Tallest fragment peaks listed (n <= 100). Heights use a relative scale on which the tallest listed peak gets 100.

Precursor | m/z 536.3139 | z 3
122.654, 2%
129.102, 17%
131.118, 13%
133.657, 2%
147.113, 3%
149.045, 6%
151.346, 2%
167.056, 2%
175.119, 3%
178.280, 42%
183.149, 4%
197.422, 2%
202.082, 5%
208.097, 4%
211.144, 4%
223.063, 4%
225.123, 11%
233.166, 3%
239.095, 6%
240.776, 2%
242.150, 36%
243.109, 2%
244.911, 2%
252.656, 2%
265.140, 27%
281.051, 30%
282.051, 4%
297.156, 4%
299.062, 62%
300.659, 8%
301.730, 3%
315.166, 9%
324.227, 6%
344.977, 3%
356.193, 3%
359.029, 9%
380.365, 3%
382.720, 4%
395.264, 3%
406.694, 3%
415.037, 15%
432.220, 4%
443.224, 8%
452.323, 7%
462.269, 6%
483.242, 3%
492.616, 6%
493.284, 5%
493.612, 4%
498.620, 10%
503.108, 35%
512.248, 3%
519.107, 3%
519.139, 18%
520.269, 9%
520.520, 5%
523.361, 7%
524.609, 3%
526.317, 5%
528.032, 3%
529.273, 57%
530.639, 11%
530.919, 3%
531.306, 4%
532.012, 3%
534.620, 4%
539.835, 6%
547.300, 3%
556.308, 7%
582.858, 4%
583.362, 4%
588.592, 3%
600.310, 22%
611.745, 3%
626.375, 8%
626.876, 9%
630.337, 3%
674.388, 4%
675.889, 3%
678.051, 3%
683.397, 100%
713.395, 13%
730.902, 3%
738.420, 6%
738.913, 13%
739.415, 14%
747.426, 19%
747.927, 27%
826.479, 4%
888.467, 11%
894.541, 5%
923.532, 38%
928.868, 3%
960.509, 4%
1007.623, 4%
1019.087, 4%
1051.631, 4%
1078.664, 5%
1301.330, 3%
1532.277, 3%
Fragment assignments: [(175.12, "y1"), (432.22, "y3"), (529.27, "y4"), (265.14, "y4 2+"), (600.31, "y5"), (300.66, "y5 2+"), (713.40, "y6"), (826.48, "y7"), (923.53, "y8"), (462.27, "y8 2+"), (1051.63, "y9"), (526.32, "y9 2+"), (582.86, "y10 2+"), (626.38, "y11 2+"), (683.40, "y12 2+"), (747.43, "y13 2+"), (498.62, "y13 3+"), (242.15, "b2"), (356.19, "b3"), (443.22, "b4"), (556.31, "b5"), (894.54, "b8"), (1007.62, "b9"), (1078.66, "b10"), (539.84, "b10 2+"), (512.25, "y4-NH3"), (674.39, "y12-H2O 2+"), (738.42, "y13-H2O 2+"), (738.91, "y13-NH3 2+"), (225.12, "b2-NH3"), (382.72, "b7-NH3 2+"), (530.64, "precursor-NH3 3+"), (183.15, "int(PL-CO)"), (202.08, "int(NS)"), (211.14, "int(PL)"), (243.11, "int(QN)"), (297.16, "int(APQ)"), (315.17, "int(NSI)"), (324.23, "int(PLL)"), (395.26, "int(PLLA)"), (452.32, "int(IKPL)"), (583.36, "y10 2+ iso1"), (626.88, "y11 2+ iso1"), (739.42, "y13-NH3 2+ iso1"), (747.93, "y13 2+ iso1")]
Assignment: IQNSIKPLLAPQER, very high
Formula: C71H123N21O21; Precursor error: -0.2 ppm; Stretches of unproven order: Q12-E13

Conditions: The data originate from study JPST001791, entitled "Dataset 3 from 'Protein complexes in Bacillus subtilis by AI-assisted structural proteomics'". The sample analysed here came from Bacillus subtilis subsp. subtilis str. 168. Conditions of this sample: strain: 168; material: cells, soluble proteome; treatment: in-cell crosslinking with DSSO; extract: crosslinked peptides enriched by cation exchange and size exclusion chromatography. Proteins were proteolysed with trypsin. For these measurements the instrument was Orbitrap Fusion Lumos.